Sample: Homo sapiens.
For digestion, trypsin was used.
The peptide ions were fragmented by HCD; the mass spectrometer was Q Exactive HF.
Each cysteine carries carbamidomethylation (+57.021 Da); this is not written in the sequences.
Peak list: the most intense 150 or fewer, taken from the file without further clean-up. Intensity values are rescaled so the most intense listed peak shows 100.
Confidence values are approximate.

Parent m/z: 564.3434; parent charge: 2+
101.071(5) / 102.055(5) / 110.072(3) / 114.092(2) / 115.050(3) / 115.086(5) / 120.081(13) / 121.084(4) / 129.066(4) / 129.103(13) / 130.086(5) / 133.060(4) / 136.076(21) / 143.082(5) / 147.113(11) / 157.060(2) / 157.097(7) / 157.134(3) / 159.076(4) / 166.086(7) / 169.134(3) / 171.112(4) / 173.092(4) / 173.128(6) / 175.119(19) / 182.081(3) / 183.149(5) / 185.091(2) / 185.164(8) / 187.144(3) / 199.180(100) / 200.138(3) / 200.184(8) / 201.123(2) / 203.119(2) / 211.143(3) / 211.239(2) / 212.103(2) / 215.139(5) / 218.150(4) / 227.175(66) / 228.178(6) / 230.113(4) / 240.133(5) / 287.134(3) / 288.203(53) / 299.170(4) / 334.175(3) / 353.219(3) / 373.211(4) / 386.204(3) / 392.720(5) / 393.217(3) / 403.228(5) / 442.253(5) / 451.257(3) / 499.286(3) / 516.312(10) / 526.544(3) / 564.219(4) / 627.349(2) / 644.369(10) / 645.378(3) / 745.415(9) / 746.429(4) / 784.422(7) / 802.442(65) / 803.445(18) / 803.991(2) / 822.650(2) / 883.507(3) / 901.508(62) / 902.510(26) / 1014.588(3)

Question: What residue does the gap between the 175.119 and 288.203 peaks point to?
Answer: For a gap of 113.084, the match is leucine or isoleucine (L/I), with residue mass 113.084.

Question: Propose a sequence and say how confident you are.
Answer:
1. LLVGTQIDLR | 0.99

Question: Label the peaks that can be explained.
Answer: 101.071 = immonium Q, 129.103 = internal VG-CO, 157.097 = internal VG, 159.076 = internal GT, 175.119 = y1+, 199.180 = a2+, 200.184 = a2+ iso1, 212.103 = internal TQ-H2O, 227.175 = b2+, 228.178 = b2+ iso1, 230.113 = internal TQ, 287.134 = internal GTQ, 288.203 = y2+, 373.211 = y6++, 386.204 = y3-NH3+, 392.720 = y7-H2O++, 403.228 = y3+, 442.253 = y8-H2O++, 451.257 = y8++, 499.286 = y4-NH3+, 516.312 = y4+, 627.349 = y5-NH3+, 644.369 = y5+, 645.378 = y5+ iso1, 745.415 = y6+, 784.422 = y7-H2O+, 802.442 = y7+, 803.445 = y7+ iso1, 883.507 = y8-H2O+, 901.508 = y8+, 902.510 = y8+ iso1, 1014.588 = y9+